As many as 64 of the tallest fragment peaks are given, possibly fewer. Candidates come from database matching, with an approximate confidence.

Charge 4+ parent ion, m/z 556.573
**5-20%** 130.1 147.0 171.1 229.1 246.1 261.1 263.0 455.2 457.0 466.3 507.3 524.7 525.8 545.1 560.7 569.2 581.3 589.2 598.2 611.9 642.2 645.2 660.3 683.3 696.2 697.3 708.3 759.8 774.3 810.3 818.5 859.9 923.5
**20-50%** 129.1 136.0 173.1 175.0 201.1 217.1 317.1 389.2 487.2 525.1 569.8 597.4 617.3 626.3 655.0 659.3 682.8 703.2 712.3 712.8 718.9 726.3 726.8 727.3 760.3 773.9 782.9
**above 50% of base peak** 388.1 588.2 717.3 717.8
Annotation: y1 = 175.0, y2 = 246.1, y3 = 317.1, y4 = 388.1, y4 M+1 = 389.2, y5 = 487.2, b10^2+ = 569.2, y6 = 588.2, y6 M+1 = 589.2, b11^2+ = 626.3, b5 or y7-NH3 = 642.2, y7 = 659.3, y7 M+1 = 660.3, b13^2+ = 682.8, b14-H2O^2+ = 717.3, b14^2+ = 726.3, b15-H2O^2+ = 773.9, b16^2+ = 818.5, b17-H2O^2+ = 859.9
Candidate peptides:
* KRPLFLTGHSLGGSIATVAAAR (confident)
Monoisotopic mass: 2222.2648 Da
Cleavages seen: 11 of 21
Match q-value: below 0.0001
Order not fixed by the main ion series: K1-S10

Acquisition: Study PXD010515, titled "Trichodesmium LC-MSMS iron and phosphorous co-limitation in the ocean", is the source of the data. The sample comes from Trichodesmium erythraeum IMS101. The sample: strain: IMS101. Digestion: trypsin. MS instrument: Orbitrap Fusion. Expect fragment mass errors of up to 0.5 m/z.